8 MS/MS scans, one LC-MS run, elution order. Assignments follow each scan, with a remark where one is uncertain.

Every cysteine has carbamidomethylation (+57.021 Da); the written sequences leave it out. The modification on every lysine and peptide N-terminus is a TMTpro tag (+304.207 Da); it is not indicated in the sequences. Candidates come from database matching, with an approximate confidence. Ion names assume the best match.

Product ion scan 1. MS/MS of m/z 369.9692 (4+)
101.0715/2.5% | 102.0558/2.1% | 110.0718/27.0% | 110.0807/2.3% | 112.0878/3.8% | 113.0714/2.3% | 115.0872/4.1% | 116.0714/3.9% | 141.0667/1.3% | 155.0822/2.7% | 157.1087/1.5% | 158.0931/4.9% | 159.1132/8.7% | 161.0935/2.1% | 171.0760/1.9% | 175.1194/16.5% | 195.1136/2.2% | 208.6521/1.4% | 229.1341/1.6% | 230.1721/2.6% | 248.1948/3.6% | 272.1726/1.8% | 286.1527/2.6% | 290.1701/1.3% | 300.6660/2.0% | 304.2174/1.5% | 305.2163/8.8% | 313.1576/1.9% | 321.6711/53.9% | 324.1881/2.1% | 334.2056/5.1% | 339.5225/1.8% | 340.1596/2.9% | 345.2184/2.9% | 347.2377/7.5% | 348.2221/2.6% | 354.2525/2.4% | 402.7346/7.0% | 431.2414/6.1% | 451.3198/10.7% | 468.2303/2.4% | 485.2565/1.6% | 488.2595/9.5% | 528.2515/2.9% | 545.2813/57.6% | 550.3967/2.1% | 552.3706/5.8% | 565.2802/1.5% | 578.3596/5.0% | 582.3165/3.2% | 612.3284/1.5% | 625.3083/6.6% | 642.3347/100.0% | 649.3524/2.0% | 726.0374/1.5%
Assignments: nothing assigned
Shortlist: unknown

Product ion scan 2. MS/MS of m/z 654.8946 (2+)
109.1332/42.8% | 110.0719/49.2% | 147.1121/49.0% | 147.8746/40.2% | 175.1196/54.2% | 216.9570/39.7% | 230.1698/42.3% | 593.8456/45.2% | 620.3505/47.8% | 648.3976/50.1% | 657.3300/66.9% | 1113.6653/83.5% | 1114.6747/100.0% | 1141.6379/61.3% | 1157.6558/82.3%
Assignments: nothing assigned
Shortlist: none found

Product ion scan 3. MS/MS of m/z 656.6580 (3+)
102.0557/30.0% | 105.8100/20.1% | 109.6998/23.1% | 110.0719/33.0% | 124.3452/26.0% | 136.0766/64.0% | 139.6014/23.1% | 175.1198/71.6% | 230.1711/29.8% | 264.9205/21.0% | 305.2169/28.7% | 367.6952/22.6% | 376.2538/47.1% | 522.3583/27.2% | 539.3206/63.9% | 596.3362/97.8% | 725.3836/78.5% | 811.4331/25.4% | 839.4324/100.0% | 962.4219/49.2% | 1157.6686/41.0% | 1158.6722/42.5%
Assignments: nothing assigned
Shortlist: no reliable match

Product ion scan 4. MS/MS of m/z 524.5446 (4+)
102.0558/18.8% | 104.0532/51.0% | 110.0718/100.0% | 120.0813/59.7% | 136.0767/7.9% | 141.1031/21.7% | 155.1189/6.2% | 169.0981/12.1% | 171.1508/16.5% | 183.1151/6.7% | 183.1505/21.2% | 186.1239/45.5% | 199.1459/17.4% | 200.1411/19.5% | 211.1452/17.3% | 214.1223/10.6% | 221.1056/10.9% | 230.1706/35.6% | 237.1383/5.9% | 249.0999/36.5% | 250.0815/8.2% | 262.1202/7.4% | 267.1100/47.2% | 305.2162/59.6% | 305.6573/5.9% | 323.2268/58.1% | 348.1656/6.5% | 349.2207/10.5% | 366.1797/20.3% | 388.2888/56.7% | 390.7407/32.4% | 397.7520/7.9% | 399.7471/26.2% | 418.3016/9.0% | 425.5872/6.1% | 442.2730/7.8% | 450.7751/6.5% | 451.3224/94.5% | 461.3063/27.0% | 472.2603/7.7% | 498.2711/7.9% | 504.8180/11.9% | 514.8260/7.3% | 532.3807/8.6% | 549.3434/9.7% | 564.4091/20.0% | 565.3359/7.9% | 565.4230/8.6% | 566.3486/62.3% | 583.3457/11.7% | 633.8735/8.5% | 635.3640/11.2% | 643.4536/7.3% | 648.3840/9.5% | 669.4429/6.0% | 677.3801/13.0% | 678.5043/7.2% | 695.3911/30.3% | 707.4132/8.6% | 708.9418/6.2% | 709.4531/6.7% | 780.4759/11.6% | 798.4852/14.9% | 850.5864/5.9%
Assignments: nothing assigned
Shortlist: no reliable match

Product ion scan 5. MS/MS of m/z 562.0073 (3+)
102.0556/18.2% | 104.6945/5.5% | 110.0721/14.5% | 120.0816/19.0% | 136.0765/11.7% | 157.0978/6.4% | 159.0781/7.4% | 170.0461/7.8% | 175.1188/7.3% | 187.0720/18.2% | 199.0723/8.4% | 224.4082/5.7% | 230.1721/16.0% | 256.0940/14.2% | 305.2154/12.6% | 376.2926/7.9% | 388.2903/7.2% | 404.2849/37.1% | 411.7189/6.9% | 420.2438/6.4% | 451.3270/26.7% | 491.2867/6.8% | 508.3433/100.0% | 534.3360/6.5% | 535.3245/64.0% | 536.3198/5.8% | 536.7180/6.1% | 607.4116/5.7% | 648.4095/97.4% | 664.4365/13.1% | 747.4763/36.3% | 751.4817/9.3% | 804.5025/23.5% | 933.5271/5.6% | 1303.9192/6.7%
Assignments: 451.3270 (y1), 508.3433 (y2), 607.4116 (y3), 664.4365 (y4), 404.2849 (b1), 535.3245 (b2), 648.4095 (b3), 747.4763 (b4), 804.5025 (b5), 376.2926 (a1), 157.0978 (VG internal), 159.0781 (GE-CO internal), 187.0720 (GE internal), 102.0556 (immonium E), 305.2154 (tag ion)
Shortlist: {"VMLVGESGVGK": "near certain"}

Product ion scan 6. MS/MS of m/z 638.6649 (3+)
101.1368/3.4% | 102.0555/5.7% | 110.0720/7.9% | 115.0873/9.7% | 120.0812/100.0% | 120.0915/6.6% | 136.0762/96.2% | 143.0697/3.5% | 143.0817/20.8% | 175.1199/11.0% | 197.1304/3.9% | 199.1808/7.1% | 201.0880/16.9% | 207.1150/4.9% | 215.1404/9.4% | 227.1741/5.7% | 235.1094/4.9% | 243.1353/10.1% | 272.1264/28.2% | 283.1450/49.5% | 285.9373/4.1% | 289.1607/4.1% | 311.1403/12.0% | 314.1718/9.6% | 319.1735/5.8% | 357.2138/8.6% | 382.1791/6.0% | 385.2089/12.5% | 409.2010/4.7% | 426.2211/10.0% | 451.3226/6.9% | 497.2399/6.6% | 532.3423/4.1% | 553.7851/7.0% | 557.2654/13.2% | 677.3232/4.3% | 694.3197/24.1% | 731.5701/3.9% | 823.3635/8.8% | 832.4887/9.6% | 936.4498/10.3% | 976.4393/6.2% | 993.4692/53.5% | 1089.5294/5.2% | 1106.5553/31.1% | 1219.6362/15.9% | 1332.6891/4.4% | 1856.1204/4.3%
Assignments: nothing assigned
Shortlist: not identified

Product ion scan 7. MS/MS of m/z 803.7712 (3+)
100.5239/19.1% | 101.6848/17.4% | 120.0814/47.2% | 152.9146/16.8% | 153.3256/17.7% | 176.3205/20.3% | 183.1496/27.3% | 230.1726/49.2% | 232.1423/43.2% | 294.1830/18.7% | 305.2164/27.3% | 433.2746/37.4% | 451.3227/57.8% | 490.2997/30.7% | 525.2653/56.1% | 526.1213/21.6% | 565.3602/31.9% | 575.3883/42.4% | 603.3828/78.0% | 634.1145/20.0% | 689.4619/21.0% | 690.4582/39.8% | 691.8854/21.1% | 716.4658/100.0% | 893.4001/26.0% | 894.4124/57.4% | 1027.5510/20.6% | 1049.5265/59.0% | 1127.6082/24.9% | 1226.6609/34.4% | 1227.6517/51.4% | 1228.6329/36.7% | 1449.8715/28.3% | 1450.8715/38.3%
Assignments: nothing assigned
Shortlist: none found

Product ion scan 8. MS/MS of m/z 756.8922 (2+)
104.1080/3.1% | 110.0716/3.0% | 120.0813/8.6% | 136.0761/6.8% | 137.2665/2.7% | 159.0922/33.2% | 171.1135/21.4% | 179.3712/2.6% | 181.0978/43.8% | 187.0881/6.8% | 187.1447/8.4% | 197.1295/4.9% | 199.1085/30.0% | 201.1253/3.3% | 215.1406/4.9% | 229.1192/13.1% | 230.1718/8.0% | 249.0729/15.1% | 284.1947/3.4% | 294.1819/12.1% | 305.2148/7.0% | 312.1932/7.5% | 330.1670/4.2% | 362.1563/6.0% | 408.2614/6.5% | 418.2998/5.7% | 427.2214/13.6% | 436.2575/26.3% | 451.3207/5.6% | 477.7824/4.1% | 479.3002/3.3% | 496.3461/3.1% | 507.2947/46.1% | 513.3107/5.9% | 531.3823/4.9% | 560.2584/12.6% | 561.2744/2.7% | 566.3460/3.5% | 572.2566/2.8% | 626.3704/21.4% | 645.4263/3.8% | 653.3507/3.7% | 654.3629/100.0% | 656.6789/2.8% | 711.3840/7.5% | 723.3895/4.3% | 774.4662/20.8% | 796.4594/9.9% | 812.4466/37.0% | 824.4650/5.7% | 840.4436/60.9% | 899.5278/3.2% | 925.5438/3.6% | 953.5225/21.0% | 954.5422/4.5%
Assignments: nothing assigned
Shortlist: not identified

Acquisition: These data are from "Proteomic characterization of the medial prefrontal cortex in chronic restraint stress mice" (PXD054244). The sample was obtained from Mus musculus. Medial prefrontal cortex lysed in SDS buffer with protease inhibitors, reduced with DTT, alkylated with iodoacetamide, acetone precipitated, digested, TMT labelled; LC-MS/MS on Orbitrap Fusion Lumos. Experimental condition: material: medial prefrontal cortex. Digest: trypsin. The instrument in this experiment was Orbitrap Fusion Lumos.